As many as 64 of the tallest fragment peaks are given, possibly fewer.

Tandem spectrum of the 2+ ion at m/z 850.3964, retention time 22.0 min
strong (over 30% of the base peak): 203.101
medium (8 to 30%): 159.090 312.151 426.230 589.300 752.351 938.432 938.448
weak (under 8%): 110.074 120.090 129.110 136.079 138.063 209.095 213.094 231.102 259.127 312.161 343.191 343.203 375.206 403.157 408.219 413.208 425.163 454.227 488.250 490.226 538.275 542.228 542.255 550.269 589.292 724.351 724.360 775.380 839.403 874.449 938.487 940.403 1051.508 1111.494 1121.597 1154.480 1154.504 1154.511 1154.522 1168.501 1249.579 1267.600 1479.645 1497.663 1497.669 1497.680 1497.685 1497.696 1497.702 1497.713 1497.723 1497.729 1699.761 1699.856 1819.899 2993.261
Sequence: VDKM(+15.99)VYWTDITEPS
Match confidence: 99%
Elemental formula: C76H114N16O26S; Calculated monoisotopic mass: 1698.7811 Da; Bond coverage: 8 of 13; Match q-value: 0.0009; Measured neutral mass: 1698.778 Da
Labelled peaks: imm W at 159.090, y2 at 203.101, b3 at 343.203, int(KM(+15.99)V) at 375.206, b4 at 490.226, int(VYWT) at 550.269, b5 at 589.300, b6 at 752.351, b7-CH4SO at 874.449, b7 at 938.448, y9 at 1111.494, b9 at 1154.522, b10-H2O at 1249.579, b10 at 1267.600, b12 at 1497.696

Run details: Sample source (organism): Homo sapiens. The samples were not digested with a protease. The mass spectrometer used for acquisition was TripleTOF 5600.